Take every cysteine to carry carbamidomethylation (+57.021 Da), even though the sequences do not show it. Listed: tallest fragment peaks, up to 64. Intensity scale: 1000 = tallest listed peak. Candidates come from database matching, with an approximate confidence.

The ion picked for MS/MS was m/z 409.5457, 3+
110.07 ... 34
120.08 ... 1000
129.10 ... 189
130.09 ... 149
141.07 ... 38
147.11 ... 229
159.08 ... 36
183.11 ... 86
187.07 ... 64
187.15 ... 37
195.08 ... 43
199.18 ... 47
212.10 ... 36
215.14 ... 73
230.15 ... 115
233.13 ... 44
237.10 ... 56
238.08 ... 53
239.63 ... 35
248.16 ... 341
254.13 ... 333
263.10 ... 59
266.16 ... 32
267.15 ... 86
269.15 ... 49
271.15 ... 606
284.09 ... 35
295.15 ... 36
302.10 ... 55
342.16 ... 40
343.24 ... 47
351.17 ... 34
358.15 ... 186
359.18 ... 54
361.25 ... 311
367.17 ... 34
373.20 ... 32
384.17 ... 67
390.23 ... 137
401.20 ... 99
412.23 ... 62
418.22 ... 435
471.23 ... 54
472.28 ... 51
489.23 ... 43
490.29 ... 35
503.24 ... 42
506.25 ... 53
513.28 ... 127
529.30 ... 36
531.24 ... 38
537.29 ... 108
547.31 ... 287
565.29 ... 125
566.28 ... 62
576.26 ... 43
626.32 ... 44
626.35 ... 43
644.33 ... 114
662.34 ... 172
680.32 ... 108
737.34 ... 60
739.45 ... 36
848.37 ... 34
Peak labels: 147.11 y1, 248.16 y2, 361.25 y3, 490.29 y4, 547.31 y5, 662.34 y6, 271.15 b2, 418.22 b3, 565.29 b4, 680.32 b5, 737.34 b6, 129.10 y1-H2O, 130.09 y1-NH3, 230.15 y2-H2O, 343.24 y3-H2O, 472.28 y4-H2O, 529.30 y5-H2O, 644.33 y6-H2O, 254.13 b2-NH3, 401.20 b3-NH3, 848.37 b7-H2O, 390.23 a3, 537.29 a4, 159.08 internal GE-CO, 187.07 internal GE, 187.15 internal LT-CO, 215.14 internal LT, 263.10 internal FD, 267.15 internal FF-CO, 284.09 internal DGE-H2O, 295.15 internal FF, 302.10 internal DGE, 120.08 imm F
Putative IDs:
  (+43.01)-ARFFDGELTK (prob. 99%)
Mass error: +5.0 ppm | Organism: Homo sapiens | Residues the ladder does not order: A1-R2

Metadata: Material from Homo sapiens was analysed. For these spectra the fragmentation method was HCD.